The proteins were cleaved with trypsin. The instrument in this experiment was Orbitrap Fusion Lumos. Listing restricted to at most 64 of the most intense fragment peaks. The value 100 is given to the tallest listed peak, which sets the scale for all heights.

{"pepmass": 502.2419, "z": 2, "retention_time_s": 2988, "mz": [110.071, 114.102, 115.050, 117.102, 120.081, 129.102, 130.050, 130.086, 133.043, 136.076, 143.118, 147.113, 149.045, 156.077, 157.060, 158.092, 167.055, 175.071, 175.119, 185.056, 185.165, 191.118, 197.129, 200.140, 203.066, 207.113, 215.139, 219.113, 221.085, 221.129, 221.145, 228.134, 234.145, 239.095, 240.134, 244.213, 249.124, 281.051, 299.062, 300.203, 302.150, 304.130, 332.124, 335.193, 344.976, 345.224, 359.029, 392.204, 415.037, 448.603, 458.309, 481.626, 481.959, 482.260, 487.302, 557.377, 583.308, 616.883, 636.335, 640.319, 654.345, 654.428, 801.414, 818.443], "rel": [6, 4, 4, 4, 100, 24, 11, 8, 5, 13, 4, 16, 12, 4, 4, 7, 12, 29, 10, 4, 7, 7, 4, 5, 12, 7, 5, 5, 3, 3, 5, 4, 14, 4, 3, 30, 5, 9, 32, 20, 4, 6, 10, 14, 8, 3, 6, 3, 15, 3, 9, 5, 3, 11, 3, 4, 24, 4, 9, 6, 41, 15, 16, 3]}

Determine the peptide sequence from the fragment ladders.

Since the precursor at m/z 502.2419 has charge 2+, its neutral mass is 1002.469 Da.

y ions: C-terminus first, starting mass water plus a proton (19.018):
y1 147.113: +128.095 = K
y2 234.145: +87.032 = S
y3 335.193: +101.048 = T
y4 482.260: +147.067 = F
y5 583.308: +101.048 = T
y6 654.345: +71.037 = A
y7 801.414: +147.069 = F
Mass difference, last y ion to MH+: 202.06 = a gap that may be A + M, or D + S (this step gives no order)

That gives (202.06 Da)FATFTSK; these steps do not settle the rest.

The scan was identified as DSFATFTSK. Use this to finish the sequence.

The gap of 202.06 is DS, calculated 202.059.
The peptide's calculated mass is 1002.466 Da.

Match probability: 99%
Identified fragments: {"147.113": "y1", "234.145": "y2", "335.193": "y3", "482.260": "y4", "583.308": "y5", "654.345": "y6", "801.414": "y7", "203.066": "b2", "129.102": "y1-H2O", "130.086": "y1-NH3", "636.335": "y6-H2O", "392.204": "y7-H2O++", "185.056": "b2-H2O", "332.124": "b3-H2O", "175.071": "a2", "191.118": "FA-CO internal", "219.113": "FA internal", "221.129": "TF-CO internal", "249.124": "TF internal", "120.081": "imm F"}